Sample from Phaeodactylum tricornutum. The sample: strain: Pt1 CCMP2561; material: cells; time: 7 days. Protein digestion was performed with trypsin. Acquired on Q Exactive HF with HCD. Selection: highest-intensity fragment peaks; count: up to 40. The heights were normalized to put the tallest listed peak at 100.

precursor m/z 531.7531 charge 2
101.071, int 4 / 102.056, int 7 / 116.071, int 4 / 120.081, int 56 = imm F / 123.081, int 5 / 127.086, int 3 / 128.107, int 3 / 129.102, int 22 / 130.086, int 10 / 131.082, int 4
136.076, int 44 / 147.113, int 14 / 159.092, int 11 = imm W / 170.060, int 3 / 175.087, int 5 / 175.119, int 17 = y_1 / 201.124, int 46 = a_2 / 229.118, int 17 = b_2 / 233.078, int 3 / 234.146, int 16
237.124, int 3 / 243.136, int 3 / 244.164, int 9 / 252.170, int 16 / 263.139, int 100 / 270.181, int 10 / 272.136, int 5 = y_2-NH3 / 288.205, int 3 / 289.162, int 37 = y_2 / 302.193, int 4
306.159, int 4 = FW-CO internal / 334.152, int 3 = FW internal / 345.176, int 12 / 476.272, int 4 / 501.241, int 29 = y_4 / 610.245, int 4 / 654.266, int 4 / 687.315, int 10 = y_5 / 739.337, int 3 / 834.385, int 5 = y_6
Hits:
1. DLFWPDNR - 98%
Modifications: none; Elemental formula: C49H67N13O14; Mass error: -1.3 ppm; Share of listed intensity explained: 43%; Bond coverage: 5 of 7; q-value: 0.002; Species: Phaeodactylum tricornutum; Measured neutral mass: 1061.492 Da